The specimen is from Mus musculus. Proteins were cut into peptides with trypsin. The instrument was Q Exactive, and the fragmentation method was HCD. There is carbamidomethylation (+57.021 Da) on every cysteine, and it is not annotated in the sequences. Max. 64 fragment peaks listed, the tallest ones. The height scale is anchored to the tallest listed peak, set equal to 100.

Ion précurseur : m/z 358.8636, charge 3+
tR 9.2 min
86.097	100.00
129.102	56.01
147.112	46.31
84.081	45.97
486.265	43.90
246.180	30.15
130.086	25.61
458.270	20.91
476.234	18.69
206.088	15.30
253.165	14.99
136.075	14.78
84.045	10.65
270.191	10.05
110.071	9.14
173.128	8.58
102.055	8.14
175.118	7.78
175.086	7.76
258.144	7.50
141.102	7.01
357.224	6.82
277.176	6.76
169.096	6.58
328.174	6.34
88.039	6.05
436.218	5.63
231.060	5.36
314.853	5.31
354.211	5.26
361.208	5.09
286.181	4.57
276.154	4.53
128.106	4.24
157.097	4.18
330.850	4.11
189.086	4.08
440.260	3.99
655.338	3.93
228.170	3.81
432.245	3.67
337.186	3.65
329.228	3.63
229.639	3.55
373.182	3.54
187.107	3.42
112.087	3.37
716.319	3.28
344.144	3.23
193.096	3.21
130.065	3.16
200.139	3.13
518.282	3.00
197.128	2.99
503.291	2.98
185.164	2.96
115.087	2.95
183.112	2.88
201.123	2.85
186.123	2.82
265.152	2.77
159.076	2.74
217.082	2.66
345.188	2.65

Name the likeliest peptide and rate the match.
LRSEIDN(deam)VK
How sure: 99%

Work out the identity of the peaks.
imm. E-H2O (84.05); imm. K-NH3 (84.08); imm. L/I (86.10); imm. D (88.04); imm. E (102.06); imm. R-NH3 (112.09); y1-H2O+ (129.10); y1-NH3+ (130.09); y1+ (147.11); int SE-CO (189.09); int SE (217.08); y2-H2O+ (228.17); int DN(deam) (231.06); y2+ (246.18); b2-NH3+ (253.17); b2+ (270.19); a3+ (329.23); int IDN(deam) (344.14); b3+ (357.22); y3+ (361.21); int RSE (373.18); a4+ (458.27); y4+ (476.23); b4+ (486.27)